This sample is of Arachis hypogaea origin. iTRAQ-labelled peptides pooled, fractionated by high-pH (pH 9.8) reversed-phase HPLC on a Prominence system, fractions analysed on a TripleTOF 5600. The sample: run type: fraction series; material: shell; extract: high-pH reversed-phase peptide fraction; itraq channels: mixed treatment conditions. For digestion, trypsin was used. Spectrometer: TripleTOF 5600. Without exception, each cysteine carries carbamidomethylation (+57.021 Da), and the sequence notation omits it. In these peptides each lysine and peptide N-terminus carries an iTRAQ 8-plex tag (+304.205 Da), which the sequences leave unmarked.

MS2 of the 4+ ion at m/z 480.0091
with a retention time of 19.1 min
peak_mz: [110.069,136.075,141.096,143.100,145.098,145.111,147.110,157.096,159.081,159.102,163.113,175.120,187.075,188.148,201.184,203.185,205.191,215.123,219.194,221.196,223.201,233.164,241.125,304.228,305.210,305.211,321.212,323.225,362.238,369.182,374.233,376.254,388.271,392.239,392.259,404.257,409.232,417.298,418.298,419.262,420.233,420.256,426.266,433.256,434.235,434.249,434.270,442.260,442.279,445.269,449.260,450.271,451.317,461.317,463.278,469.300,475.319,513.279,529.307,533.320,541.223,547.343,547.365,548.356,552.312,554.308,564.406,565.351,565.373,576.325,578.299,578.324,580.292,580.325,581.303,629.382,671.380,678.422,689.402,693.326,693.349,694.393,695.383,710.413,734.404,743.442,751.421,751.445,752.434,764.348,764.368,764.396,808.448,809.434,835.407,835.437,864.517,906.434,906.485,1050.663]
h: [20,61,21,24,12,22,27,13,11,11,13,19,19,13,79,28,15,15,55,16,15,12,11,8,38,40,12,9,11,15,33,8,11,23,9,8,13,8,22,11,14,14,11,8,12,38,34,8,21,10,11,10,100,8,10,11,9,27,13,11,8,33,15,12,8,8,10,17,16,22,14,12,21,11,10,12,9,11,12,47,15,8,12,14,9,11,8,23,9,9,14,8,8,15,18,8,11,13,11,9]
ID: SADDAAAFIGENK (99%)
Monoisotopic mass: 1916.0101 Da; Precursor mass error: -1.5 ppm; Matched intensity: 21%; Cleavages seen: 12 of 12; Protein match: Protein disulfide-isomerase (Ahy_A07g033739, A0A445C9Y8); Protein's organism: Arachis hypogaea; Measured neutral mass: 1916.007 Da
Marked peaks: 305.21 intact tag, 392.24 b1, 445.27 b2-H2O, 451.32 y1, 463.28 b2, 547.34 y2-H2O, 565.35 y2, 578.30 b3, 693.33 b4, 694.39 y3, 734.40 y4-NH3, 751.42 y4, 764.37 b5, 835.41 b6, 864.52 y5, 906.43 b7